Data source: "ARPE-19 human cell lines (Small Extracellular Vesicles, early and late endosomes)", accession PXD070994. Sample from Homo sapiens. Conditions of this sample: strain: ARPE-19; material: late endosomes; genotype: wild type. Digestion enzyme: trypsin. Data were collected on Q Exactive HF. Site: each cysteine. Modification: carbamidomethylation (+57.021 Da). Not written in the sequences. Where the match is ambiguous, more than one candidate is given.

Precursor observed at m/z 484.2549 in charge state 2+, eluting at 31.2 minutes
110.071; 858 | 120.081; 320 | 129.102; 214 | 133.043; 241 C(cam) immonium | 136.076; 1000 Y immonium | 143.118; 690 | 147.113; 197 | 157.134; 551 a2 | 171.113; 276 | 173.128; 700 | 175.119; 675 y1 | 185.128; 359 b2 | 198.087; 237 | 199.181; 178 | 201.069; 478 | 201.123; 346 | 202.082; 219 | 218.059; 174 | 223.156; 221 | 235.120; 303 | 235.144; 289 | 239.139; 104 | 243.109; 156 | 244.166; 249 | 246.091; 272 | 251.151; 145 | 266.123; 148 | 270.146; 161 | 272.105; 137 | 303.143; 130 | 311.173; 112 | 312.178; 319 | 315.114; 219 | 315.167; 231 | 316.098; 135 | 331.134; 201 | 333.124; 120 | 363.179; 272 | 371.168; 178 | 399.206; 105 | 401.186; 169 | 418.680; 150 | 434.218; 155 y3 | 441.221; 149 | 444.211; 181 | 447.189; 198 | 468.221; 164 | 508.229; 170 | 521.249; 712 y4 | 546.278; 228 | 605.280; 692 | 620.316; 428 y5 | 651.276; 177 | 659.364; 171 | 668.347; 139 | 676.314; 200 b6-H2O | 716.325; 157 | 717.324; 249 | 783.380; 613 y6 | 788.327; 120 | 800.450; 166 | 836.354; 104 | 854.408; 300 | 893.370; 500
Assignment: LAYVSCVR
Assignment confidence: near certain
PTMs: only the fixed ones
Theoretical neutral mass: 966.4957 Da
Mass error: -0.5 ppm
Bonds covered: 5 of 7
Taxon: Homo sapiens
Measured neutral mass: 966.495 Da
Residues whose order the peaks leave open: L1-A2, C6-V7